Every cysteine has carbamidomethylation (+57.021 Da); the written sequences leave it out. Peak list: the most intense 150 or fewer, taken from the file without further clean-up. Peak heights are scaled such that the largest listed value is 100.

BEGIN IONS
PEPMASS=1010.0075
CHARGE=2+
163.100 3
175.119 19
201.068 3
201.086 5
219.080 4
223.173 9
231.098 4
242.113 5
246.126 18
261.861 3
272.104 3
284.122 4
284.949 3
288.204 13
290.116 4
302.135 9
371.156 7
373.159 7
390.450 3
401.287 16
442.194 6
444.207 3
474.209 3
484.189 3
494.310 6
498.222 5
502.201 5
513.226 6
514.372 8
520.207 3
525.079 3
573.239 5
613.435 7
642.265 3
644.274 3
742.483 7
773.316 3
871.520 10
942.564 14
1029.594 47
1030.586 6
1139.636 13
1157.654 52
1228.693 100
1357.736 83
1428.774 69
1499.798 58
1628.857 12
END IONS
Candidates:
#1 MSATEAAEAQSAEEVLLLR - 0.99
Bond coverage: 17 of 18; Precursor neutral mass: 2018.000 Da; Residues whose order the peaks leave open: M1-S2
Labelled peaks: 1228.693 (y11), 1357.736 (y12), 1428.774 (y13), 1499.798 (y14), 1157.654 (y10), 1029.594 (y9), 175.119 (y1), 401.287 (y3), 942.564 (y8), 288.204 (y2), 1139.636 (y10-H2O), 1628.857 (y15), 871.520 (y7), 302.135 (int ATE), 514.372 (y4), 613.435 (y5), 373.159 (b4-H2O), 742.483 (y6), 573.239 (b6-H2O), 502.201 (b5-H2O), 201.086 (int EA), 231.098 (int TE), 284.122 (int ATE-H2O), 219.080 (b2), 290.116 (b3), 644.274 (b7-H2O), 272.104 (b3-H2O), 520.207 (b5), 773.316 (b8-H2O), 201.068 (b2-H2O)

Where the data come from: The sample under study is from Nitrososphaera viennensis EN76. Conditions of this sample: strain: EN76; material: cells; treatment: copper limitation (TETA chelator); time: 13 days; extract: TRIzol protein extract. Protein cleavage by trypsin. Spectra were acquired on Q Exactive Plus. The peak lists were processed by MaxQuant, which moves fragments of known charge to their 1+ m/z.